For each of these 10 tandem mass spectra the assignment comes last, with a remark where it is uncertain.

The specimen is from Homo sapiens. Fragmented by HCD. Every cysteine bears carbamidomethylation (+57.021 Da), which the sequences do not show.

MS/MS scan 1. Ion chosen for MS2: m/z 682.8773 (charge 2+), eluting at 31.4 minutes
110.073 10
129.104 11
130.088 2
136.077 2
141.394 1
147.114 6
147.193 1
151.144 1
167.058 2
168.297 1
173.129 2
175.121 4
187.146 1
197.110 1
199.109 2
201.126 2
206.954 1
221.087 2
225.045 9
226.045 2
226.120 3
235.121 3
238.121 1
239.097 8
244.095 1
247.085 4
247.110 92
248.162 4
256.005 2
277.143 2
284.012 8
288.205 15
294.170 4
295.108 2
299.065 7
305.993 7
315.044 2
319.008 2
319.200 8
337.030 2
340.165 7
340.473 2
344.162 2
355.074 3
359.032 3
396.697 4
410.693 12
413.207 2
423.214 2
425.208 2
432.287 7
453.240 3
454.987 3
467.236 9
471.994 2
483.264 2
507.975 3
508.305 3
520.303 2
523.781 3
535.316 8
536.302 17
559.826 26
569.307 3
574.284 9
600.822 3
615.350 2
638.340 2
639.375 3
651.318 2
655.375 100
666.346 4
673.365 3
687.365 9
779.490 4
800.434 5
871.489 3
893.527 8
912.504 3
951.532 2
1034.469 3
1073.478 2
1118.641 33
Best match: FVKPEIDLEFK, 60%
Peaks accounted for:
147.114 → y_1
536.302 → y_4
129.104 → y_1-H2O
130.088 → y_1-NH3
600.822 → b_10-H2O 2+

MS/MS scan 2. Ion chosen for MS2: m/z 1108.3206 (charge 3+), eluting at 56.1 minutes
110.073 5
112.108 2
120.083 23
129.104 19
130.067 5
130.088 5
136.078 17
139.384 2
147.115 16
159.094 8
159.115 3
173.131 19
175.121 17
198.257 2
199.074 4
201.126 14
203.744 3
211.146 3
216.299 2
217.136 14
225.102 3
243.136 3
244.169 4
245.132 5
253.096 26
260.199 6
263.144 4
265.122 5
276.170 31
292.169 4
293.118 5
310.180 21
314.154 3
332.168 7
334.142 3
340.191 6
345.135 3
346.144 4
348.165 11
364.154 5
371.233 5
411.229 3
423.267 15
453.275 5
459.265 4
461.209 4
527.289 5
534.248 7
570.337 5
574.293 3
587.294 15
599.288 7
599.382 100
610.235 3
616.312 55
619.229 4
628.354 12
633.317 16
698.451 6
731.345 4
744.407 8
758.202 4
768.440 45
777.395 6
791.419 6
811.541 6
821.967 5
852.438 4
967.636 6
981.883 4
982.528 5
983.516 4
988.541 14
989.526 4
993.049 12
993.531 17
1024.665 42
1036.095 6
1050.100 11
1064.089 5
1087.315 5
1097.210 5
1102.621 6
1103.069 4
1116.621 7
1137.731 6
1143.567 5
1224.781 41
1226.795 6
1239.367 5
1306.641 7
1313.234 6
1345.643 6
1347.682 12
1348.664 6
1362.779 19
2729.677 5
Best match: (+42.01)-SYKVEVKIKPSTLQVENISIGGVLVPLELK, 90%
Modifications: acetylation on the N-terminus
Peaks accounted for:
147.115 → y_1
260.199 → y_2
599.382 → y_5
698.451 → y_6
811.541 → y_7
967.636 → y_9
1024.665 → y_10
1137.731 → y_11
1224.781 → y_12
293.118 → b_2
993.531 → b_17 2+
1050.100 → b_18 2+
1313.234 → b_24 2+
1362.779 → b_25 2+
129.104 → y_1-H2O
130.088 → y_1-NH3
371.233 → y_3-H2O
265.122 → a_2
1102.621 → p-NH3 3+
340.191 → internal PLE
453.275 → internal PLEL
527.289 → internal PSTLQ
136.078 → immonium Y

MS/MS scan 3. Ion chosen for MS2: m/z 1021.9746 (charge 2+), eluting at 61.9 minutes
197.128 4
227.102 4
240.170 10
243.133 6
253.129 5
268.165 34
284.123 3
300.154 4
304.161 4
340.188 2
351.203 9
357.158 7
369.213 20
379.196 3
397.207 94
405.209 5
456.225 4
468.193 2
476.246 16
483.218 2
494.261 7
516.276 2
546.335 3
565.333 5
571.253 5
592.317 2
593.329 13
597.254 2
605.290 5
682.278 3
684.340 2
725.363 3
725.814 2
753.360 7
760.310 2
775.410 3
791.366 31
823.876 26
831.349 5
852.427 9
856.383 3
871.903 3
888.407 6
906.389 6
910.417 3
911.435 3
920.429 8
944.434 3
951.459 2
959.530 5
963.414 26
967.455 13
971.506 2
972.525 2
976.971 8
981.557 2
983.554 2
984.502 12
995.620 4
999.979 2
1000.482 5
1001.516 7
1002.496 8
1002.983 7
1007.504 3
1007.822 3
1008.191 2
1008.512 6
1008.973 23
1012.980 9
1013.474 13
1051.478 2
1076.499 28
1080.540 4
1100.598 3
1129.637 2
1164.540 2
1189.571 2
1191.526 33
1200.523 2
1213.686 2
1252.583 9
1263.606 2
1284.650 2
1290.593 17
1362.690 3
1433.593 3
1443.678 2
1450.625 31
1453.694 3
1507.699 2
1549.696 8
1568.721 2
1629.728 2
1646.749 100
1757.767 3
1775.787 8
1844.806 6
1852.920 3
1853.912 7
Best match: PGIEPVCVDLGDWEATER, 99%
Modifications: only the fixed ones
Peaks accounted for:
304.161 → y_2
405.209 → y_3
476.246 → y_4
605.290 → y_5
791.366 → y_6
906.389 → y_7
963.414 → y_8
1076.499 → y_9
1191.526 → y_10
1290.593 → y_11
1450.625 → y_12
725.814 → y_12 2+
1549.696 → y_13
1646.749 → y_14
823.876 → y_14 2+
1775.787 → y_15
268.165 → b_3
397.207 → b_4
494.261 → b_5
593.329 → b_6
753.360 → b_7
852.427 → b_8
967.455 → b_9
1080.540 → b_10
1252.583 → b_12
1433.593 → y_12-NH3
1629.728 → y_14-NH3
1757.767 → y_15-H2O
379.196 → b_4-H2O
240.170 → a_3
369.213 → a_4
565.333 → a_6
725.363 → a_7
1012.980 → p-H2O 2+
197.128 → internal PV
227.102 → internal EP
243.133 → internal IE
300.154 → internal GIE
340.188 → internal IEP
357.158 → internal PVC
456.225 → internal PVCV
571.253 → internal PVCVD
684.340 → internal PVCVDL
1013.474 → p-H2O 2+ 13C

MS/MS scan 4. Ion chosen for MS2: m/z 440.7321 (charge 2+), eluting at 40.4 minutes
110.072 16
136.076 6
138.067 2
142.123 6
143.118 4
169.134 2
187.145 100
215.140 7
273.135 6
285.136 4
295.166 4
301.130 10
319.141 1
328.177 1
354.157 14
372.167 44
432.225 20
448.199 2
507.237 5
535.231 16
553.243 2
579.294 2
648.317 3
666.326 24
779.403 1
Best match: TISFHYL, 99%
Modifications: none
Peaks accounted for:
295.166 → y_2
432.225 → y_3
579.294 → y_4
666.326 → y_5
779.403 → y_6
215.140 → b_2
648.317 → y_5-H2O
187.145 → a_2
273.135 → internal HY-CO
285.136 → internal FH
301.130 → internal HY
354.157 → internal SFH-H2O
372.167 → internal SFH
448.199 → internal FHY
535.231 → internal SFHY
110.072 → immonium H
136.076 → immonium Y

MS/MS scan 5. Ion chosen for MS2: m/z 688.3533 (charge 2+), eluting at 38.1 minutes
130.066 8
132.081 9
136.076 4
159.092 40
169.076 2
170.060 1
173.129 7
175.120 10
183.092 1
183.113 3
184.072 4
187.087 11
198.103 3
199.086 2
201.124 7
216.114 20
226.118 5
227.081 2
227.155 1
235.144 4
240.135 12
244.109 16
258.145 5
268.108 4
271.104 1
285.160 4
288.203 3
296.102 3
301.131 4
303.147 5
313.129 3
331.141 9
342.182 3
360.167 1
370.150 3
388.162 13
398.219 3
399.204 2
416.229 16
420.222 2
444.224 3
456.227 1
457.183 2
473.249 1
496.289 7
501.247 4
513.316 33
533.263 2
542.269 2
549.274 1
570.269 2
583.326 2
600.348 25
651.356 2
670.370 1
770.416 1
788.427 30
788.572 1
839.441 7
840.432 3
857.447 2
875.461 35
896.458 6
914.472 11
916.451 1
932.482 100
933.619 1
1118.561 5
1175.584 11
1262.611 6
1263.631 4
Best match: ISGWGSTSSPQLR, 99%
Modifications: none
Peaks accounted for:
175.120 → y_1
288.203 → y_2
513.316 → y_4
600.348 → y_5
788.427 → y_7
875.461 → y_8
932.482 → y_9
1118.561 → y_10
1175.584 → y_11
1262.611 → y_12
201.124 → b_2
258.145 → b_3
444.224 → b_4
501.247 → b_5
496.289 → y_4-NH3
583.326 → y_5-NH3
770.416 → y_7-H2O
857.447 → y_8-H2O
914.472 → y_9-H2O
183.113 → b_2-H2O
240.135 → b_3-H2O
570.269 → b_6-H2O
173.129 → a_2
416.229 → a_4
473.249 → a_5
216.114 → internal GW-CO
226.118 → internal PQ
244.109 → internal GW
301.131 → internal GWG
313.129 → internal SGW-H2O
331.141 → internal SGW
388.162 → internal SGWG
159.092 → immonium W

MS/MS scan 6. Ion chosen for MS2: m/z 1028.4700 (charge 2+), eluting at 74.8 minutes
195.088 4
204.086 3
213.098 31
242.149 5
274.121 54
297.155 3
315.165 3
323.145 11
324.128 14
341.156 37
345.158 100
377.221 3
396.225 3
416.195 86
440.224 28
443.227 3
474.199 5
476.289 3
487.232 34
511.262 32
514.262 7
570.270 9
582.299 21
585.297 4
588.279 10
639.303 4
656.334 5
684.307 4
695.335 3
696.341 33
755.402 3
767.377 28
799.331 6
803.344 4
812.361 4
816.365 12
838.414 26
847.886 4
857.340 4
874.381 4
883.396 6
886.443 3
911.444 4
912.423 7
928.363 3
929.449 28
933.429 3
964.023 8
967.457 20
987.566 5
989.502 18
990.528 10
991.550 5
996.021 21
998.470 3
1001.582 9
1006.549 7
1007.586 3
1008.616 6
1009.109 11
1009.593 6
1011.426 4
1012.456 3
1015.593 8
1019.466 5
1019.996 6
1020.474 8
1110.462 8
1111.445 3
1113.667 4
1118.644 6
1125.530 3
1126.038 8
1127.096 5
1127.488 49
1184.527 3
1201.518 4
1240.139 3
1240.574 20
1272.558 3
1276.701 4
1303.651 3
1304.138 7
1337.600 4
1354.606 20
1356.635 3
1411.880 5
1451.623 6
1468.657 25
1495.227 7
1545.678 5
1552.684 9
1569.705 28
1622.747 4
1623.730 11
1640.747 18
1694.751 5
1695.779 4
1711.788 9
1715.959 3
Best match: (+43.01)-MVAAATNNLCEAANAAVQGH, 99%
Modifications: carbamylation on the N-terminus
Peaks accounted for:
213.098 → y_2
341.156 → y_3
440.224 → y_4
511.262 → y_5
582.299 → y_6
696.341 → y_7
767.377 → y_8
838.414 → y_9
967.457 → y_10
1127.488 → y_11
1240.574 → y_12
1354.606 → y_13
1468.657 → y_14
1569.705 → y_15
1640.747 → y_16
1711.788 → y_17
274.121 → b_2
345.158 → b_3
416.195 → b_4
487.232 → b_5
588.279 → b_6
816.365 → b_8
929.449 → b_9
1545.678 → b_15
195.088 → y_2-H2O
323.145 → y_3-H2O
324.128 → y_3-NH3
1110.462 → y_11-NH3
1451.623 → y_14-NH3
1552.684 → y_15-NH3
812.361 → y_16-NH3 2+
1694.751 → y_17-NH3
847.886 → y_17-NH3 2+
883.396 → y_18-NH3 2+
570.270 → b_6-H2O
684.307 → b_7-H2O
799.331 → b_8-NH3
911.444 → b_9-H2O
912.423 → b_9-NH3
1019.466 → p-H2O 2+
242.149 → internal VAA
315.165 → internal AAAT
443.227 → internal TNNL
474.199 → internal LCEA

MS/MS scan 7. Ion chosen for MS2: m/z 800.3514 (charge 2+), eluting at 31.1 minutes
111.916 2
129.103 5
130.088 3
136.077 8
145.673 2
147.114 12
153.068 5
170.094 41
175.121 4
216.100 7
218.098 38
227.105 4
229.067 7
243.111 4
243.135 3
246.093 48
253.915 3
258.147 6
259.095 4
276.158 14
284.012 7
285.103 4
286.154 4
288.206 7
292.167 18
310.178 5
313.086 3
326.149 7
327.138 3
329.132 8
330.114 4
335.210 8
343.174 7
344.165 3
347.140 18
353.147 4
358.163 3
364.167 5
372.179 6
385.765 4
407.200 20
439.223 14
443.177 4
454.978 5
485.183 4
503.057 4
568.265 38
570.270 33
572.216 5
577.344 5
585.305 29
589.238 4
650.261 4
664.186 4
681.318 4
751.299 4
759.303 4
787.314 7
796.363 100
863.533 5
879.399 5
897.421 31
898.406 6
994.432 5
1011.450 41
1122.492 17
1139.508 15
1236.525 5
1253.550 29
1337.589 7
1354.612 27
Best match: NMTNQNTN(+0.98)EYLEK, 90%
Modifications: deamidation on N8
Peaks accounted for:
147.114 → y_1
276.158 → y_2
796.363 → y_6
897.421 → y_7
1011.450 → y_8
1139.508 → y_9
570.270 → y_9 2+
1253.550 → y_10
1354.612 → y_11
246.093 → b_2
347.140 → b_3
589.238 → b_5
129.103 → y_1-H2O
130.088 → y_1-NH3
258.147 → y_2-H2O
879.399 → y_7-H2O
994.432 → y_8-NH3
1122.492 → y_9-NH3
1236.525 → y_10-NH3
1337.589 → y_11-NH3
229.067 → b_2-NH3
329.132 → b_3-H2O
330.114 → b_3-NH3
443.177 → b_4-H2O
572.216 → b_5-NH3
787.314 → b_7-NH3
218.098 → a_2
216.100 → internal TN
243.111 → internal NQ
243.135 → internal LE
136.077 → immonium Y

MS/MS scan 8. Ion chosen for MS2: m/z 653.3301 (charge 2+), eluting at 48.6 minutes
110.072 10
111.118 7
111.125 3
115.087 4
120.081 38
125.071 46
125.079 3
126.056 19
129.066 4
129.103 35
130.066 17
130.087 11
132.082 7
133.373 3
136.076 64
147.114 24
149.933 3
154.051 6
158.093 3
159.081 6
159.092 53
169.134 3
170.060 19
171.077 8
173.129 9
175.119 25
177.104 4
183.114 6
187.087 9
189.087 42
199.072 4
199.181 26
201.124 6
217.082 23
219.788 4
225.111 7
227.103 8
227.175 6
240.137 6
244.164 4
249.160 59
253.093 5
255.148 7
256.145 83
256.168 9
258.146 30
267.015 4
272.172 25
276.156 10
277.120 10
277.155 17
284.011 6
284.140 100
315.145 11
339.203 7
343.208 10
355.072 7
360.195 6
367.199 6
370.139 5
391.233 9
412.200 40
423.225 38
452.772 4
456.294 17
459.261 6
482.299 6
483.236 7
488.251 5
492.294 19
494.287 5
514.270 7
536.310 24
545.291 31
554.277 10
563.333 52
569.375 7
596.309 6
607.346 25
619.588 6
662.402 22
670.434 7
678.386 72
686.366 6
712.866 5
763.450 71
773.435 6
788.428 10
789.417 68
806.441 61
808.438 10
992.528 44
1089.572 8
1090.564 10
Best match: SQ(+0.98)PWQAALFEK, 99%
Modifications: deamidation on Q2
Peaks accounted for:
147.114 → y_1
276.156 → y_2
423.225 → y_3
536.310 → y_4
607.346 → y_5
678.386 → y_6
806.441 → y_7
992.528 → y_8
1089.572 → y_9
545.291 → y_9 2+
217.082 → b_2
129.103 → y_1-H2O
130.087 → y_1-NH3
258.146 → y_2-H2O
788.428 → y_7-H2O
789.417 → y_7-NH3
488.251 → y_8-NH3 2+
199.072 → b_2-H2O
189.087 → a_2
256.168 → internal AAL
412.200 → internal PWQ
483.236 → internal PWQA
554.277 → internal PWQAA
120.081 → immonium F
159.092 → immonium W

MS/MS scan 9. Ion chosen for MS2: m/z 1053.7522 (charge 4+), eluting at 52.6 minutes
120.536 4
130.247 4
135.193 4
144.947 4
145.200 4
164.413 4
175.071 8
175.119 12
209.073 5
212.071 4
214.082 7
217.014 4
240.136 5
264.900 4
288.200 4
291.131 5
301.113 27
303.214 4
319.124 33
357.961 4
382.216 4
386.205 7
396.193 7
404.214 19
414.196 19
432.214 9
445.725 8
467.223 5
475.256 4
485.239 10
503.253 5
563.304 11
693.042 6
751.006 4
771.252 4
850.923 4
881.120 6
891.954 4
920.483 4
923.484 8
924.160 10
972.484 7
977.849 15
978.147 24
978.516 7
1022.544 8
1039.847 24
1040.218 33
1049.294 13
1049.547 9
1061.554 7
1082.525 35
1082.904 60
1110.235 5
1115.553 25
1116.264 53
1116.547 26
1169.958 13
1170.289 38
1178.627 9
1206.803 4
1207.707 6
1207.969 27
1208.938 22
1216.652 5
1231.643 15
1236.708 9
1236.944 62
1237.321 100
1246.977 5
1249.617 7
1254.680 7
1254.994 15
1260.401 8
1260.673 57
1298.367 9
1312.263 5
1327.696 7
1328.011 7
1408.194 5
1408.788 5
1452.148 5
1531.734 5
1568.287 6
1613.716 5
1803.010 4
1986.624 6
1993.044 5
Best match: SSGSIASN(+0.98)YVQWYQQRPGSAPTTVIYEDNQRPSGVPDR, 10%; SSGSIASNYVQWYQQRPGSAPTTVIYEDNQRPSGVPDR selected as M+1, 10%; SSGSIASNYVQ(+0.98)WYQQRPGSAPTTVIYEDNQRPSGVPDR, 10%; SSGSIASNYVQWYQQRPGSAPTTVIYEDN(+0.98)QRPSGVPDR, 10%
Peaks accounted for for the first candidate:
175.119 → y_1
1039.847 → y_27 3+
1082.525 → y_28 3+
1115.553 → y_29 3+
175.071 → b_2
319.124 → b_4
432.214 → b_5
503.253 → b_6
214.082 → b_3-H2O
301.113 → b_4-H2O
414.196 → b_5-H2O
485.239 → b_6-H2O
291.131 → a_4
404.214 → a_5

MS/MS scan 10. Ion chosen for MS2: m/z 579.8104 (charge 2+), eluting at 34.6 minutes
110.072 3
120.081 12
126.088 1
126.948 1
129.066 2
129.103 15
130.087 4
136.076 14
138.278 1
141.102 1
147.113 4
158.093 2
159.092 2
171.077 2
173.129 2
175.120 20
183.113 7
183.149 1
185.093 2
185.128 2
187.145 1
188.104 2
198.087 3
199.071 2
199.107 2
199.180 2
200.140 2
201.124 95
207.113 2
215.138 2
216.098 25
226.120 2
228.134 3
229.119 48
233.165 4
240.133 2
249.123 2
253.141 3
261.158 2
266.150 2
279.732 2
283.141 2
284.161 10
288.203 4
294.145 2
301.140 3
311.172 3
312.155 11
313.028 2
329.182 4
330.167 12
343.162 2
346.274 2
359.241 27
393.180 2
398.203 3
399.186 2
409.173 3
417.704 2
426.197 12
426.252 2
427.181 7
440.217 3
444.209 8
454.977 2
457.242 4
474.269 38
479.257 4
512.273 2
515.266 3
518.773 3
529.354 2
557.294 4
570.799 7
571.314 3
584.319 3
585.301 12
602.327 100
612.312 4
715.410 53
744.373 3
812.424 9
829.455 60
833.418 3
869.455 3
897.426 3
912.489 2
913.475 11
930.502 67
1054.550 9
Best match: DLTNIQDAIR, 99%
Modifications: none
Peaks accounted for:
175.120 → y_1
288.203 → y_2
359.241 → y_3
474.269 → y_4
602.327 → y_5
715.410 → y_6
829.455 → y_7
930.502 → y_8
229.119 → b_2
330.167 → b_3
444.209 → b_4
557.294 → b_5
158.093 → y_1-NH3
457.242 → y_4-NH3
584.319 → y_5-H2O
585.301 → y_5-NH3
812.424 → y_7-NH3
912.489 → y_8-H2O
913.475 → y_8-NH3
312.155 → b_3-H2O
426.197 → b_4-H2O
427.181 → b_4-NH3
201.124 → a_2
570.799 → p-H2O 2+
185.128 → internal AI
187.145 → internal LT-CO
188.104 → internal TN-CO
198.087 → internal TN-H2O
200.140 → internal NI-CO
215.138 → internal LT
216.098 → internal TN
228.134 → internal NI
311.172 → internal LTN-H2O
329.182 → internal LTN